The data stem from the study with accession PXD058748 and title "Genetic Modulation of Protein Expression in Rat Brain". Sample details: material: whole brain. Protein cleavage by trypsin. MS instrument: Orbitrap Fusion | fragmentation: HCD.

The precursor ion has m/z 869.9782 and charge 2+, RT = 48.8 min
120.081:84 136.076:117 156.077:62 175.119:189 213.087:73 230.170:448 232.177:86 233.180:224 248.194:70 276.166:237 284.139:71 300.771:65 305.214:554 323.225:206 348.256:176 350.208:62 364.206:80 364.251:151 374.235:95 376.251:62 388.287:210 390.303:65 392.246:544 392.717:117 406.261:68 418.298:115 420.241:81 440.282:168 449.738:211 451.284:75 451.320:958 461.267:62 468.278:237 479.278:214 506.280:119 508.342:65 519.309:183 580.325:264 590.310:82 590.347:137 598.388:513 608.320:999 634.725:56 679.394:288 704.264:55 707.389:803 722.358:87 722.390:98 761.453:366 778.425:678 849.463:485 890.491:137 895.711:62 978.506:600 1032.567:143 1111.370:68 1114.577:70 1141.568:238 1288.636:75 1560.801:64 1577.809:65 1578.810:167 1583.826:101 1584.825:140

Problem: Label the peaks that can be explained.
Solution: 451.320: y1 +K[TMTpro], 598.388: y2 +F, 761.453: y3 +Y, 890.491: y4 +E, 1032.567: y6 +AA, 392.246: b1 +[TMTpro]-S, 479.278: b2 +S, 608.320: b3 +E, 707.389: b4 +V, 778.425: b5 +A, 849.463: b6 +A, 978.506: b7 +E, 1141.568: b8 +Y, 1288.636: b9 +F, 461.267: b2-H2O, 590.310: b3-H2O, 364.251: a1, 451.284: a2, 580.325: a3, 679.394: a4, 120.081: Imm-F, 136.076: Imm-Y, 305.214: intact tag

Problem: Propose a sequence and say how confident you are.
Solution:
* [TMTpro]-SSEVAAEYFK[TMTpro], 99%

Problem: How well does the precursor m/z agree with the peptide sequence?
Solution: Compared with the calculated m/z (869.9790), the error amounts to -0.9 ppm.

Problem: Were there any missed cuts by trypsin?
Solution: The peptide contains none.

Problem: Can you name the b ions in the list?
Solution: b1, b2, b3, b4, b5, b6, b7, b8 and b9.